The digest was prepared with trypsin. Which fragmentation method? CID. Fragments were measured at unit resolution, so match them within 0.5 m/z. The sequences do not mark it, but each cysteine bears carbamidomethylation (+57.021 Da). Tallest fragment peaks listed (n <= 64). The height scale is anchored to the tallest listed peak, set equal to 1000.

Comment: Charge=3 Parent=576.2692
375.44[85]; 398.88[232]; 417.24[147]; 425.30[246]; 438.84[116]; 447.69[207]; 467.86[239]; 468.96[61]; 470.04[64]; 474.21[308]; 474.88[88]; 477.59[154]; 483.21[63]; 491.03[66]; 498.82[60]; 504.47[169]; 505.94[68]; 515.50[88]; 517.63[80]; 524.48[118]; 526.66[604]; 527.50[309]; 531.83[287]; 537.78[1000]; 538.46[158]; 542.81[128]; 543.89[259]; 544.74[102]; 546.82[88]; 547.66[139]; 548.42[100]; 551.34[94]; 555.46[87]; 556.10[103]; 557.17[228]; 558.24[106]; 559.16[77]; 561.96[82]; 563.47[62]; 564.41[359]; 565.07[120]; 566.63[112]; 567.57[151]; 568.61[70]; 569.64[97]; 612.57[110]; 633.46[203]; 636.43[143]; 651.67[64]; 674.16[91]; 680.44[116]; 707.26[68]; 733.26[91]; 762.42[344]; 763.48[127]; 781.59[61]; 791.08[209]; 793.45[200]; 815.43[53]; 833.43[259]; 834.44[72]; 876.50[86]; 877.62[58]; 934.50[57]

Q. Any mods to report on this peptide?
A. Yes. To be listed: phosphorylation on S4.

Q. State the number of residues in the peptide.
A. Residue count: 15.

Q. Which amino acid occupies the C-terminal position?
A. The residue is lysine (K).

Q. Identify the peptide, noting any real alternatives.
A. RAIS[Phospho]GDLTAEEELDK (99%)

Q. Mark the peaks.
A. 375.44 y3; 504.47 y4; 633.46 y5; 762.42 y6; 833.43 y7; 417.24 y7(2+); 934.50 y8; 467.86 y8(2+); 524.48 y9(2+); 680.44 b6; 793.45 b7; 447.69 b8(2+); 483.21 b9(2+); 612.57 b11(2+); 791.08 b14(2+); 815.43 y7-18; 876.50 b8-18; 398.88 b8-98(2+); 474.21 b9-18(2+); 498.82 b10-98(2+); 563.47 b11-98(2+); 543.89 precursor-98(3+); 763.48 y6+i; 834.44 y7+i; 877.62 b8-18+i

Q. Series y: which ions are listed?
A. y3, y4, y5, y6, y7, y8 and y9.

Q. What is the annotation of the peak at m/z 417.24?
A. The ion at m/z 417.24 is y7(2+), corresponding to the last 7 residues (AEEELDK), charge 2+.